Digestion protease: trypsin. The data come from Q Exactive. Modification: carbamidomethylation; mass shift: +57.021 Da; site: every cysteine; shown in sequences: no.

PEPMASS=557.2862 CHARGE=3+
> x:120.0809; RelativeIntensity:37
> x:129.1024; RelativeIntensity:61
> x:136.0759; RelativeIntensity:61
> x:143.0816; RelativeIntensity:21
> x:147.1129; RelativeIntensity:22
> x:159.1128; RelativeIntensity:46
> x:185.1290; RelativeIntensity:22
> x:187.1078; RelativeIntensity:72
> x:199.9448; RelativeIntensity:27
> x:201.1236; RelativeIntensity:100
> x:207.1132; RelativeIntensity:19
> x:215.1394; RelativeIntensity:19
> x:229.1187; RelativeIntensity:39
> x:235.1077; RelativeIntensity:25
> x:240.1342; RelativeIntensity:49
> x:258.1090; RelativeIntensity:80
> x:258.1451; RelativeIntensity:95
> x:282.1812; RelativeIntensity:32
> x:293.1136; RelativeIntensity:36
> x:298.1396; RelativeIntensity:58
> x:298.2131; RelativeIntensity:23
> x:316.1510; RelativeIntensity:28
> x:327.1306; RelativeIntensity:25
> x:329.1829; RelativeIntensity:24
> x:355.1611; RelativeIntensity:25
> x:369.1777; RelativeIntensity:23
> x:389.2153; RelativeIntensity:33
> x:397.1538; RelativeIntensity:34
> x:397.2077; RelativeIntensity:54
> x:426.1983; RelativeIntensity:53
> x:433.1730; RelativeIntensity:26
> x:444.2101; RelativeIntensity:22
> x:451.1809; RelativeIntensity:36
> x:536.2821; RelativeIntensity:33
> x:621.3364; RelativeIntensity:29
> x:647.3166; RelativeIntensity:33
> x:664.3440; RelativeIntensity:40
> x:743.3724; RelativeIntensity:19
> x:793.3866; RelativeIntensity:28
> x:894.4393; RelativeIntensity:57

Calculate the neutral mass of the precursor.
A neutral mass of 1668.837 Da follows from (m/z − 1.00728) × 3.

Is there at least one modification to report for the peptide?
The answer is no.

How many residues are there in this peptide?
14 amino acid residues.

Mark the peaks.
147.1129 -> y1 +K; 389.2153 -> y3 +NQ; 536.2821 -> y4 +F; 664.3440 -> y5 +Q; 793.3866 -> y6 +E; 894.4393 -> y7 +T; 187.1078 -> b2 +VS; 258.1451 -> b3 +A; 129.1024 -> y1-H2O; 647.3166 -> y5-NH3; 240.1342 -> b3-H2O; 159.1128 -> a2; 451.1809 -> internal SAYE; 120.0809 -> immonium F; 136.0759 -> immonium Y

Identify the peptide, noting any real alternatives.
VSAYEILTEQFNQK - 99%

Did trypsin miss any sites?
Missed cleavages: none.

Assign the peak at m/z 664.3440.
The ion y5 accounts for m/z 664.3440: the last 5 residues (QFNQK), charge 1+.